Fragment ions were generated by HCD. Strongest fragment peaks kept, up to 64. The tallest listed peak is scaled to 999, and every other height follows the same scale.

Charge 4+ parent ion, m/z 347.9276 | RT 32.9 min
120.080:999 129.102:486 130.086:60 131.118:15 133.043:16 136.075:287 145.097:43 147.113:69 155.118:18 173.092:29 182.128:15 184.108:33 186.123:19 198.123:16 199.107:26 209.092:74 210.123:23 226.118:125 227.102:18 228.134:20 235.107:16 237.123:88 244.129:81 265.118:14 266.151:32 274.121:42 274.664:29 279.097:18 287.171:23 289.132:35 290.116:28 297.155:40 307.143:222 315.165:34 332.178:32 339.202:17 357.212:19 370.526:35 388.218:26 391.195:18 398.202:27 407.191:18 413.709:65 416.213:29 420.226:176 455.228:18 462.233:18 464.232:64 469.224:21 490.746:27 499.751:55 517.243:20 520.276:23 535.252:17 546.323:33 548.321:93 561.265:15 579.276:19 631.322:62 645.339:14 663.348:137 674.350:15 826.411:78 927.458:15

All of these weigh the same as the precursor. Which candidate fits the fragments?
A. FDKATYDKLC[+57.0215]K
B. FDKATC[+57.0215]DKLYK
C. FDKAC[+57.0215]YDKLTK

Choose A, FDKATYDKLC[+57.0215]K. Matches (b and y ions) = 14 for A, 8 for B and 6 for C.

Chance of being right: 99%
Assigned peaks: {"120.080": "imm. F", "129.102": "y_1-H2O", "130.086": "y_1-NH3", "133.043": "imm. C(cam)", "136.075": "imm. Y", "145.097": "int AT-CO", "147.113": "y_1", "173.092": "int AT", "235.107": "a_2", "237.123": "int TY-CO", "244.129": "int DK", "265.118": "int TY", "266.151": "y_4-NH3^2", "274.121": "int LC[+57.0215]", "274.664": "y_4^2", "279.097": "int YD", "289.132": "y_2-H2O", "290.116": "y_2-NH3", "307.143": "y_2", "315.165": "int DKA", "332.178": "y_5^2", "357.212": "int DKL", "391.195": "b_3", "407.191": "int YDK", "413.709": "y_6^2", "416.213": "int DKAT", "420.226": "y_3", "455.228": "y_7-H2O^2", "462.233": "b_4", "464.232": "y_7^2", "490.746": "y_8-H2O^2", "499.751": "y_8^2", "517.243": "int DKLC[+57.0215]", "520.276": "int YDKL", "548.321": "y_4", "645.339": "y_5-H2O", "663.348": "y_5", "826.411": "y_6", "927.458": "y_7"}